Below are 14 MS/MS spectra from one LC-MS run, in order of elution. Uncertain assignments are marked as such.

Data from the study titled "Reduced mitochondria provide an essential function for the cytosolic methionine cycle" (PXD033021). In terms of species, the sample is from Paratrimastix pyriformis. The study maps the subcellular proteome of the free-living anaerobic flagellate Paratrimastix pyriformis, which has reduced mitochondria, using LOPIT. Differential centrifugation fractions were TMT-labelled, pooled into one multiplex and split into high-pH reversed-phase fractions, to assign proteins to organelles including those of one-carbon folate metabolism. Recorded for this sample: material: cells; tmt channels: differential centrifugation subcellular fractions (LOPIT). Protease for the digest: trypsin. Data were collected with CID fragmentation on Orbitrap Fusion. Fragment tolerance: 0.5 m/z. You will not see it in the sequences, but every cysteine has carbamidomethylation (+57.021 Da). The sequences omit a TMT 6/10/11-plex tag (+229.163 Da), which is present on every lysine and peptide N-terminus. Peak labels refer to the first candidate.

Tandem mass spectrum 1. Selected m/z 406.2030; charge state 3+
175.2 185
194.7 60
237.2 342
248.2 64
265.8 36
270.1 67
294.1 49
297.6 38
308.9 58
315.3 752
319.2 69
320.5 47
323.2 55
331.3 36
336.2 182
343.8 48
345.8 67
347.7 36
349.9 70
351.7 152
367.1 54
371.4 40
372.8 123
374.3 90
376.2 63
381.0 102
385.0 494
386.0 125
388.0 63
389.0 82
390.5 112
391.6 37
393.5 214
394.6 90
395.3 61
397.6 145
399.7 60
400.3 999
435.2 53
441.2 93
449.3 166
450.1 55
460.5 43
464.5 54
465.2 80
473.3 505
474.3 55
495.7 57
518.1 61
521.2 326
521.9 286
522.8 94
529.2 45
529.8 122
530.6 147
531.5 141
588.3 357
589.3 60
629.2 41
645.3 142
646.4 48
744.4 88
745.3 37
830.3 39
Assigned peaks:
  237.2 y(3)(2+) or b(3)(2+)
  315.3 y(5)(2+)
  323.2 b(5)(2+)
  331.3 b(1)
  336.2 y(2)
  372.8 y(6)(2+) or b(6)(2+)
  374.3 a(2)
  400.3 parent-18(3+)
  441.2 b(7)(2+)
  473.3 b(3)
  474.3 b(3) M+1
  521.2 b(8)(2+)
  588.3 b(4)
  589.3 b(4) M+1
  629.2 y(5)
  645.3 b(5)
  646.4 b(5) M+1
  744.4 b(6) or y(6)
Peptide candidates:
* TAADGVHCR[+0.9840] 0.90
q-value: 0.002

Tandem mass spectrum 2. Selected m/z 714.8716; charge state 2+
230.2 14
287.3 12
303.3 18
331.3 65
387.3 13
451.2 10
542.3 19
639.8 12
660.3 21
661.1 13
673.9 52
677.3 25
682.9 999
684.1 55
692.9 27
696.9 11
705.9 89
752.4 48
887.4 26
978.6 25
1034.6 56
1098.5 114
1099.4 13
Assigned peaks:
  303.3 a(1)
  331.3 b(1)
  451.2 y(3)
  542.3 b(3)
  660.3 y(5)-17
  677.3 y(5)
  705.9 parent-18(2+)
  752.4 b(5)
  887.4 y(7)
  978.6 b(7)
  1098.5 y(9)
  1099.4 y(9) M+1
Peptide candidates:
* TPNPIPQ[+0.9840]M[+15.9949]ER 0.98
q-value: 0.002
Protein's organism: Paratrimastix pyriformis

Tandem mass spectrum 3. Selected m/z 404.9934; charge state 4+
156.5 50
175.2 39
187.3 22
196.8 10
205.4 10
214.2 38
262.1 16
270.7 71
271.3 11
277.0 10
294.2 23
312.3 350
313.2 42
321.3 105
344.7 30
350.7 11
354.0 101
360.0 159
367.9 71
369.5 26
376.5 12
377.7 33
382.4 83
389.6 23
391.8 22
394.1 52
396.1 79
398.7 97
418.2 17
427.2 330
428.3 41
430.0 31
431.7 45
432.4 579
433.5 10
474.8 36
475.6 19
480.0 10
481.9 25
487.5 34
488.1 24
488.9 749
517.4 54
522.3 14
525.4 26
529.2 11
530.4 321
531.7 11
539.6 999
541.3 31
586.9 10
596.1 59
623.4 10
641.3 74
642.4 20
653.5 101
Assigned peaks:
  175.2 y(1)
  270.7 y(4)(2+)
  312.3 y(2)
  321.3 y(5)(2+)
  377.7 y(6)(2+)
  427.2 y(3)
  428.3 y(3) M+1
  432.4 b(3)(2+)
  488.9 b(4)(2+)
  530.4 b(5)-18(2+)
  539.6 b(5)(2+)
  596.1 b(6)(2+)
  641.3 y(5)
  642.4 y(5) M+1
  653.5 b(7)(2+)
Peptide candidates:
* KFQ[+0.9840]ITIDHR 0.98
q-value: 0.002
Protein's organism: Paratrimastix pyriformis

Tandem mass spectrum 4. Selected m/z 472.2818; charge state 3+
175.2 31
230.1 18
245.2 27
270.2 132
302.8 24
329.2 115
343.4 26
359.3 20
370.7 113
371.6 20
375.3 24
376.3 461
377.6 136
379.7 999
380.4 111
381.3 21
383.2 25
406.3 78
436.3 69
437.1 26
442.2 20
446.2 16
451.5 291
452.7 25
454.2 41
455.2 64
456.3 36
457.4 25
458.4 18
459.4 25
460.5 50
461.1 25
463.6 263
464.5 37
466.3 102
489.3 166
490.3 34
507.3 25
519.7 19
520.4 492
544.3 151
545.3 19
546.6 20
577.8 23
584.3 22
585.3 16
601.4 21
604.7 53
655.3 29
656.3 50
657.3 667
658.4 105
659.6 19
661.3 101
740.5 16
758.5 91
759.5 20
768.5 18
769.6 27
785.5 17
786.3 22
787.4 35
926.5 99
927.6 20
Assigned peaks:
  245.2 y(2)(2+)
  302.8 y(3)(2+)
  329.2 b(4)(2+)
  370.7 y(5)-18(2+)
  376.3 y(1)
  377.6 b(5)(2+)
  379.7 y(5)(2+)
  406.3 b(6)(2+)
  436.3 y(6)(2+)
  463.6 b(7)(2+)
  466.3 parent-18(3+)
  489.3 y(2)
  490.3 y(2) M+1
  520.4 b(8)(2+)
  544.3 b(3)
  545.3 b(3) M+1
  657.3 b(4)
  658.4 b(4) M+1
  661.3 y(4)
  758.5 y(5)
  759.5 y(5) M+1
  926.5 b(7)
  927.6 b(7) M+1
Peptide candidates:
* EANLPGDLK 0.99
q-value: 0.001

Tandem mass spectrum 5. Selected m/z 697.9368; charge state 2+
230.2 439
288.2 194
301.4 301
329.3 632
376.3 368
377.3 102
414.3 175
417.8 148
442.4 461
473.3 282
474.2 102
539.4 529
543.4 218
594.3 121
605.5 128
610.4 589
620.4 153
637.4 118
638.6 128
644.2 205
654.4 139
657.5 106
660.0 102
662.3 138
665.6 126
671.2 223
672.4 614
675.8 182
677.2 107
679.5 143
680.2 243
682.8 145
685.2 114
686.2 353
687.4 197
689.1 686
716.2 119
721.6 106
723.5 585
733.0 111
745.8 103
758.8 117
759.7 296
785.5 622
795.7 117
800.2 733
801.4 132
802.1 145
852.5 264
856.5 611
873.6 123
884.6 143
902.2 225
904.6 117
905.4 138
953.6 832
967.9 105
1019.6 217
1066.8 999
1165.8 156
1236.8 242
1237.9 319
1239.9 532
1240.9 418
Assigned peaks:
  301.4 a(1)
  329.3 b(1)
  376.3 y(1)
  377.3 y(1) M+1
  442.4 b(2)
  539.4 y(2)
  543.4 b(3)
  610.4 y(3)
  654.4 b(4)-18
  672.4 b(4)
  689.1 parent-18(2+)
  723.5 y(4)
  785.5 b(5)
  852.5 y(5)
  856.5 b(6)
  953.6 y(6)
  1019.6 b(7)
  1066.8 y(7)
Peptide candidates:
* VITELAYK 0.99
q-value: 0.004
Protein's organism: Paratrimastix pyriformis

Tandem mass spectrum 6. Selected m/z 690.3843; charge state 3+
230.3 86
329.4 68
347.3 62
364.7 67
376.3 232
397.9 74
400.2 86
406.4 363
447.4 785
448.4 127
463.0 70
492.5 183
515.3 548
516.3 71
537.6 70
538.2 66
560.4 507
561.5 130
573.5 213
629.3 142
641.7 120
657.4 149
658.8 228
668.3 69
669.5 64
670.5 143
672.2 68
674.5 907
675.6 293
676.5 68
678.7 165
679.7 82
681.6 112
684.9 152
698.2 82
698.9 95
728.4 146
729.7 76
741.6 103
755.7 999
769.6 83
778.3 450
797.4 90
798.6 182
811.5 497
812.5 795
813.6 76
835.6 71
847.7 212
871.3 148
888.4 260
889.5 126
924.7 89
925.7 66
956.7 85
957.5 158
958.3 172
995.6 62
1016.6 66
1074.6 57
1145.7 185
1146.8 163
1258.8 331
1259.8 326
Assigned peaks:
  329.4 b(1)
  376.3 y(1)
  400.2 b(2)
  406.4 y(5)(2+)
  447.4 y(2)
  448.4 y(2) M+1
  463.0 y(6)(2+)
  515.3 b(3)
  516.3 b(3) M+1
  560.4 y(3)
  561.5 y(3) M+1
  573.5 b(8)(2+)
  629.3 b(4)
  657.4 y(4)-17
  674.5 y(4)
  675.6 y(4) M+1
  698.2 b(10)(2+)
  728.4 b(5)
  755.7 b(11)(2+)
  778.3 y(11)(2+)
  811.5 y(5)
  835.6 y(12)(2+)
  847.7 b(13)(2+)
  871.3 y(13)(2+)
  888.4 b(6)
  889.5 b(6) M+1
  924.7 y(6)
  925.7 y(6) M+1
  995.6 y(7)
  1074.6 b(7)
  1145.7 b(8)
  1146.8 b(8) M+1
Peptide candidates:
* VAN[+0.9840]NVCWALHNIAK 0.90
* VANN[+0.9840]VCWALHNIAK 0.10
Localization is not certain.
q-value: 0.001
Protein's organism: Paratrimastix pyriformis

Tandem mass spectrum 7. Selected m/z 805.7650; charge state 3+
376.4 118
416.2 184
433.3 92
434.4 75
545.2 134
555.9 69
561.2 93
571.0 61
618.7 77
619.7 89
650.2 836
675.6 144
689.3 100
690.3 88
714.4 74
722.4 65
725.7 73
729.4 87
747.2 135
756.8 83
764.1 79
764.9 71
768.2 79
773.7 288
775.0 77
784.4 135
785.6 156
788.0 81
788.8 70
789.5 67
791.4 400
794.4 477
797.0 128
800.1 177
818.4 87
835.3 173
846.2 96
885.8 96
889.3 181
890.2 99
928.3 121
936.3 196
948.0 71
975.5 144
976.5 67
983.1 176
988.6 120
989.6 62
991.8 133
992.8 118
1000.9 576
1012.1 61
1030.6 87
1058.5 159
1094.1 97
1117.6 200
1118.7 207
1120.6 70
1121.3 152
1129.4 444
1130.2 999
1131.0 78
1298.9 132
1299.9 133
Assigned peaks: no assignments
Peptide candidates: no reliable match

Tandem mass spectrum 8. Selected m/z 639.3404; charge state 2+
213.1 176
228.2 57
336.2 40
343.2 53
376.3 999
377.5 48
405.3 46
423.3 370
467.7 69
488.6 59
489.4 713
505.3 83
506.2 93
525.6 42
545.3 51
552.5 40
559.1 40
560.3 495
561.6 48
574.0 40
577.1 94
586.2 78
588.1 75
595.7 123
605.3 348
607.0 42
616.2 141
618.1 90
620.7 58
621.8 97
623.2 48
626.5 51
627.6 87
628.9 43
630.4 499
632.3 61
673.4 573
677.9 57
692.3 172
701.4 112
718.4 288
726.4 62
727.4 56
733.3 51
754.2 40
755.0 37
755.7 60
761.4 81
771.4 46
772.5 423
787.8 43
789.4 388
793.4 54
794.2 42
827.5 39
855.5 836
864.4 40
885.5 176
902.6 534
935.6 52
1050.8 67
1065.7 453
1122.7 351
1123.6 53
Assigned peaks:
  213.1 y(2)
  405.3 y(4)-18
  423.3 y(4)
  545.3 b(3)
  630.4 parent-18(2+)
  692.3 b(4)
  827.5 a(5)
  855.5 b(5)
  1065.7 b(7)
  1122.7 b(8)
  1123.6 b(8) M+1
Peptide candidates:
* DISFYPIGH 0.95
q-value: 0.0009
Protein's organism: Paratrimastix pyriformis

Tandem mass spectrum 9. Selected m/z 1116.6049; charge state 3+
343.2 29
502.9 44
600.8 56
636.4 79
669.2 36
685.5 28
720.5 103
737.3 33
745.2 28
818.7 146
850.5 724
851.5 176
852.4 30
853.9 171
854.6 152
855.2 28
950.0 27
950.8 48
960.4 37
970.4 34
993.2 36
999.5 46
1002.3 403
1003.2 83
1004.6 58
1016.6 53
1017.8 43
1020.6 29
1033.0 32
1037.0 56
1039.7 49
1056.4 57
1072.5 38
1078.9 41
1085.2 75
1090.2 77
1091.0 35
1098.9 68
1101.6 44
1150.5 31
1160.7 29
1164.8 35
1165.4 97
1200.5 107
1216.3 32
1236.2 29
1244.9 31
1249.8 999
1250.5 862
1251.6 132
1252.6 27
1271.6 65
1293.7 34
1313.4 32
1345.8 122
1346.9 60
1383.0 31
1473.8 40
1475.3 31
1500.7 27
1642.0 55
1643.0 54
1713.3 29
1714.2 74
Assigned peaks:
  502.9 b(8)(2+)
  636.4 b(4)
  720.5 b(13)(2+)
  737.3 b(5)
  818.7 b(15)(2+)
  850.5 y(8)
  851.5 y(8) M+1
  853.9 b(16)(2+)
  1002.3 b(19)(2+)
  1004.6 b(8)
  1020.6 y(10)
  1164.8 b(22)(2+)
  1200.5 b(23)(2+) or b(10)
  1249.8 b(24)(2+)
  1271.6 b(11)
  1345.8 y(13)
  1642.0 y(16)
  1643.0 y(16) M+1
Peptide candidates:
* ATHPTPVAPVAPAPVAPAQPEVAVPPAGQFAY 0.90
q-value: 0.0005
Protein's organism: Paratrimastix pyriformis

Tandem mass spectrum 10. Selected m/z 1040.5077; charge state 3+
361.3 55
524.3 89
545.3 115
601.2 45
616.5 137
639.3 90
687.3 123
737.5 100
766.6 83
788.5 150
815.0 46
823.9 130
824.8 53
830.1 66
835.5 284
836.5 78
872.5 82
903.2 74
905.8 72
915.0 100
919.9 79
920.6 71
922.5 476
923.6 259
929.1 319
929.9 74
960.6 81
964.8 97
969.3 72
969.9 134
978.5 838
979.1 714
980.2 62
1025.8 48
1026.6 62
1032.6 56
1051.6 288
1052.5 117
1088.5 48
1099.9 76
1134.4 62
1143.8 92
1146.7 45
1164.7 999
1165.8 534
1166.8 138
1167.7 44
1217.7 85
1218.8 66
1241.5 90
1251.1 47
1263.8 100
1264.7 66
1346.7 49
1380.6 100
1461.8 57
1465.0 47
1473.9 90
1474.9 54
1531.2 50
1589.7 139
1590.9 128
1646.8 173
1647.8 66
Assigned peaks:
  361.3 y(3)
  524.3 y(4)
  545.3 b(3)
  616.5 b(4)
  639.3 y(5)
  687.3 b(5)
  737.5 y(13)(2+)
  788.5 b(6)
  815.0 b(15)-18(2+)
  823.9 b(15)(2+)
  830.1 y(15)(2+)
  835.5 y(7)
  836.5 y(7) M+1
  872.5 b(16)(2+)
  922.5 y(8)
  923.6 y(8) M+1
  929.1 b(17)(2+)
  960.6 b(8)
  978.5 b(18)(2+)
  1051.6 y(9)
  1052.5 y(9) M+1
  1088.5 b(10)
  1146.7 y(10)-18
  1164.7 y(10)
  1165.8 y(10) M+1
  1241.5 b(23)(2+)
  1263.8 y(11)
  1264.7 y(11) M+1
  1346.7 b(12)
  1380.6 b(25)(2+)
  1461.8 b(13)
  1473.9 y(13)
  1474.9 y(13) M+1
  1589.7 b(14)
  1590.9 b(14) M+1
  1646.8 b(15)
  1647.8 b(15) M+1
Peptide candidates:
* SPMAATN[+0.9840]GAGEEDQGPLVIESPVDYSVR 0.95
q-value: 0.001
Protein's organism: Paratrimastix pyriformis

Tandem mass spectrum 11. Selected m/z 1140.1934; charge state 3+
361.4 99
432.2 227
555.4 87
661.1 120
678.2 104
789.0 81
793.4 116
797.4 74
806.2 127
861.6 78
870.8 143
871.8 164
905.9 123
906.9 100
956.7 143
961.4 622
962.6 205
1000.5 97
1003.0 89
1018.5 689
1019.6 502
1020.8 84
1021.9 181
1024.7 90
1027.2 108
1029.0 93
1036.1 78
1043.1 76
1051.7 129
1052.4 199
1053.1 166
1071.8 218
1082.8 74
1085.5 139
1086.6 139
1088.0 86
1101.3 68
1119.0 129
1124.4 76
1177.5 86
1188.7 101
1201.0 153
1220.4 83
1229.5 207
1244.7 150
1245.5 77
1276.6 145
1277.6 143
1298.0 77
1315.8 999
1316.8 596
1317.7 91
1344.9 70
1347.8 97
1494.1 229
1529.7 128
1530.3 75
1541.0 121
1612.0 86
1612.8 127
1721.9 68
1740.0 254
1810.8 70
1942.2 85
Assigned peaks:
  361.4 y(3)
  432.2 y(4)
  555.4 b(3)
  793.4 y(7)
  861.6 b(15)-18(2+)
  870.8 b(15)(2+)
  905.9 b(16)(2+)
  961.4 y(9)
  962.6 y(9) M+1
  1000.5 y(10)-18
  1018.5 y(10)
  1019.6 y(10) M+1
  1027.2 b(18)-18(2+)
  1036.1 b(18)(2+)
  1043.1 y(21)-18(2+)
  1052.4 y(21)(2+)
  1071.8 b(19)(2+)
  1088.0 y(22)(2+)
  1201.0 b(21)(2+)
  1229.5 b(22)(2+)
  1244.7 b(9)
  1276.6 y(12)
  1315.8 b(10)
  1316.8 b(10) M+1
  1347.8 y(13)
  1494.1 b(27)(2+)
  1529.7 b(28)(2+)
  1541.0 b(12)
  1612.0 b(13)
  1721.9 b(15)-18
  1740.0 b(15)
  1810.8 b(16)
  1942.2 b(17)
Peptide candidates:
* VLLDDDNDDAPQAGAAMEAEEGPADFVAEGR via the M+1 peak 0.98
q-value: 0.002
Protein's organism: Paratrimastix pyriformis

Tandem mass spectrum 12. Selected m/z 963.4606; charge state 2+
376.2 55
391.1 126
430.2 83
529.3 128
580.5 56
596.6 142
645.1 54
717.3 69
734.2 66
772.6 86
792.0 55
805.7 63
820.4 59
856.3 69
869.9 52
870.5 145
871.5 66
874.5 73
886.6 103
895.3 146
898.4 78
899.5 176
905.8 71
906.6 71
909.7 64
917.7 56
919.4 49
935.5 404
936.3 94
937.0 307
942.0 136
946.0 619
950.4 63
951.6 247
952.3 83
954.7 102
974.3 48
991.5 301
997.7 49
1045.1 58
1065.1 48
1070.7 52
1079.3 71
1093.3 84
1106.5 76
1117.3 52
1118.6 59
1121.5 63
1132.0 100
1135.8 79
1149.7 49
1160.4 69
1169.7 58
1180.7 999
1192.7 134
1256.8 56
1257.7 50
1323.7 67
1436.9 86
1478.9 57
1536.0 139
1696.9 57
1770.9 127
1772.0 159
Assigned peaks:
  820.4 b(5)
  935.5 b(6)
  936.3 b(6) M+1
  954.7 parent-18(2+)
  991.5 y(8)
  1106.5 y(9)
  1192.7 b(8)
  1323.7 b(9)
  1436.9 b(10)
Peptide candidates:
* CGPQ[+0.9840]FDQEMLAMLR 0.65

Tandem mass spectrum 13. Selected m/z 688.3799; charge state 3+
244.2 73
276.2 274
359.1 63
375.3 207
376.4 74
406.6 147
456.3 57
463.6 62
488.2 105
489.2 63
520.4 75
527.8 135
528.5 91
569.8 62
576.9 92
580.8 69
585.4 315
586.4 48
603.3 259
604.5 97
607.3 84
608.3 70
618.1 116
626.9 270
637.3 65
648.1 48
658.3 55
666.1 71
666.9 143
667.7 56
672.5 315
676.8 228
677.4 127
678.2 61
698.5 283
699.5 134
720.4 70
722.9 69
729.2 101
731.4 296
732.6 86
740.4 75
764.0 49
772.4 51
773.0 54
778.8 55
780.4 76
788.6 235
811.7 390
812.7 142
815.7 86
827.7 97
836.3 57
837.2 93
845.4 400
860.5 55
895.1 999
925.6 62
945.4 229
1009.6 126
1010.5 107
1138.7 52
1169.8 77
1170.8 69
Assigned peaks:
  276.2 y(2)
  375.3 y(3)
  376.4 y(3) M+1
  456.3 b(2)
  488.2 y(4)
  527.8 b(7)(2+)
  569.8 y(9)(2+)
  585.4 b(3) or b(8)(2+)
  603.3 y(5)
  604.5 y(5) M+1
  618.1 y(10)-18(2+)
  626.9 y(10)(2+)
  666.9 b(9)(2+)
  698.5 b(4)
  699.5 b(4) M+1
  731.4 y(6)
  732.6 y(6) M+1
  788.6 b(11)(2+)
  811.7 b(5)
  812.7 b(5) M+1
  845.4 b(12)(2+)
  925.6 b(6)
  945.4 b(14)(2+)
  1009.6 y(8)
  1138.7 y(9)
  1169.8 b(8)
  1170.8 b(8) M+1
Peptide candidates:
* LIELLNEDYQDLVTR 0.99
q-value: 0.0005
Protein's organism: Paratrimastix pyriformis

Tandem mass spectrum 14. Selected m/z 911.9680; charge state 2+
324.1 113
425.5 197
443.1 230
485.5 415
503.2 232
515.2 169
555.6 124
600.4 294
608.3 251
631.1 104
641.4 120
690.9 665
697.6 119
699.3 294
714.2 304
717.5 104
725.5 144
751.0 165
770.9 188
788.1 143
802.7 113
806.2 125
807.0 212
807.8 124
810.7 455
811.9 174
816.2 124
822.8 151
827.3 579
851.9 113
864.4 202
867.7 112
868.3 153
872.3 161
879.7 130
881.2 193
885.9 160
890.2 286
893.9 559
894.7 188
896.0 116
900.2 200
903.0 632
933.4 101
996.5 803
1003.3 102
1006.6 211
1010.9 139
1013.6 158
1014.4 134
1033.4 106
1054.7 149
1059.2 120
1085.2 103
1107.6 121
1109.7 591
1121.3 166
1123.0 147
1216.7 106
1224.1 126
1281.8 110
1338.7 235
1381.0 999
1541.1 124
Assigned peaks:
  443.1 y(3)
  485.5 b(3)
  600.4 b(4)
  697.6 b(5)
  714.2 y(6)
  810.7 b(6)
  827.3 y(7)
  903.0 parent-18(2+)
  996.5 b(7)
  1013.6 y(8)
  1109.7 b(8)
  1281.8 b(10)
  1338.7 y(11)
  1381.0 b(11)
Peptide candidates:
* AALDPLWLGDVCYT 0.99
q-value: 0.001
Protein's organism: Paratrimastix pyriformis